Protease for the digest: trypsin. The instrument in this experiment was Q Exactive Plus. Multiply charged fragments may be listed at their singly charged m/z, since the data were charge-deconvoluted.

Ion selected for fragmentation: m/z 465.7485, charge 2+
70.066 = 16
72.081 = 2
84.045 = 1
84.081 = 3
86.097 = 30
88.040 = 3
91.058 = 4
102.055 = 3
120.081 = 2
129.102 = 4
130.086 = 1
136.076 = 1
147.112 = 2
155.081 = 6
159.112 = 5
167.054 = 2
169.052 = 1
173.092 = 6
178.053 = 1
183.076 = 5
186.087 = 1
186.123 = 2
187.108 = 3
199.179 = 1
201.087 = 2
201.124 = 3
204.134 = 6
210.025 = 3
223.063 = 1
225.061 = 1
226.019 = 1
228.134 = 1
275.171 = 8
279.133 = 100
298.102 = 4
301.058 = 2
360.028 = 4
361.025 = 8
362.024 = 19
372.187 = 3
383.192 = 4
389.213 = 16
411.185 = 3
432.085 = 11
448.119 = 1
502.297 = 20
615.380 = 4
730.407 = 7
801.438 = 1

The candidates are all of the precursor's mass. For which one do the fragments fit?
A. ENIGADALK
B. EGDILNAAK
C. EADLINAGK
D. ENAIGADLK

C, peptide EADLINAGK. Matched fragment ions of the b and y series: 2 for A, 2 for B, 9 for C and 2 for D.

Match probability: 99%
What each peak is: 86.10 [immonium L/I], 502.30 [y5], 389.21 [y4], 275.17 [y3], 730.41 [y7], 204.13 [y2], 173.09 [a2], 183.08 [b2-H2O], 298.10 [b3-H2O], 615.38 [y6], 129.10 [y1-H2O], 102.06 [a1], 84.08 [immonium K-NH3], 372.19 [y4-NH3], 411.19 [b4-H2O], 187.11 [y2-NH3], 88.04 [immonium D], 147.11 [y1], 201.09 [b2], 186.12 [y2-H2O], 84.05 [immonium E-H2O], 130.09 [y1-NH3], 801.44 [y8]